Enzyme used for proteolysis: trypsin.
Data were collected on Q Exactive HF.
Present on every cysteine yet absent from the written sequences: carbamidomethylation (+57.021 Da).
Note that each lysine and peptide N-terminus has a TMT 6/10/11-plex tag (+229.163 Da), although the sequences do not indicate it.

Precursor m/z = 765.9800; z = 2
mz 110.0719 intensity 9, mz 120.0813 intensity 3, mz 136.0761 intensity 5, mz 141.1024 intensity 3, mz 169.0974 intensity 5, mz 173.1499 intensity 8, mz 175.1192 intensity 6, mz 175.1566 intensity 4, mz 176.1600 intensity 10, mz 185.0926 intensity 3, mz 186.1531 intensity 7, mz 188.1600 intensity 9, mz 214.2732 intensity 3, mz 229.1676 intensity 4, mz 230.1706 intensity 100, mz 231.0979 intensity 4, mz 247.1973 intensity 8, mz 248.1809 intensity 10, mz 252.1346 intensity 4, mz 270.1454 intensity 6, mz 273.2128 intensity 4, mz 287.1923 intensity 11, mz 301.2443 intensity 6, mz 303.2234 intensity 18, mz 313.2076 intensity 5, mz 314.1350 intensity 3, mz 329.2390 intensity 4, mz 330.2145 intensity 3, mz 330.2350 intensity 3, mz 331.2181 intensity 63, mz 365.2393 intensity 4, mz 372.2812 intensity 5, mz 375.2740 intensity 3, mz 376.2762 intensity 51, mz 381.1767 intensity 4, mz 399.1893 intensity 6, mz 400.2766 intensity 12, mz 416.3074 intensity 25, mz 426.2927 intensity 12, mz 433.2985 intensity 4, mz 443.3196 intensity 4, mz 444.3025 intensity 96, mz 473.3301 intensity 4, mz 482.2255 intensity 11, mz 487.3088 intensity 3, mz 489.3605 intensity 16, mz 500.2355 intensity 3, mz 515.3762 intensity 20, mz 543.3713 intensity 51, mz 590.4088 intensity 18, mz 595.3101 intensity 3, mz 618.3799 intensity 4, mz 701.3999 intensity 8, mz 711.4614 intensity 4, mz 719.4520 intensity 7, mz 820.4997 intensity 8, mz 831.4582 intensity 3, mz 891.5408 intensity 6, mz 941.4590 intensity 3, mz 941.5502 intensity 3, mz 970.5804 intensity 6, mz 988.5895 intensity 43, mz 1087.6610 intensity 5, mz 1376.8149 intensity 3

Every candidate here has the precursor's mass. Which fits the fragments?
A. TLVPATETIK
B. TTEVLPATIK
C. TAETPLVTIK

A
Matched b and y fragment ions: 13 for A, 5 for B and 5 for C.

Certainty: firm
Fragment matches: int(PA-CO) at 141.1024 | int(PA) at 169.0974 | intact tag at 230.1706 | int(TE) at 231.0979 | int(PAT-H2O) at 252.1346 | int(PAT) at 270.1454 | a1 at 303.2234 | b1 at 331.2181 | y1 at 376.2762 | int(PATE) at 399.1893 | a2 at 416.3074 | b2-H2O at 426.2927 | b2 at 444.3025 | y2 at 489.3605 | int(PATET) at 500.2355 | a3 at 515.3762 | b3 at 543.3713 | y3 at 590.4088 | b5 at 711.4614 | y4 at 719.4520 | y5 at 820.4997 | y6 at 891.5408 | b7 at 941.5502 | y7-H2O at 970.5804 | y7 at 988.5895 | y8 at 1087.6610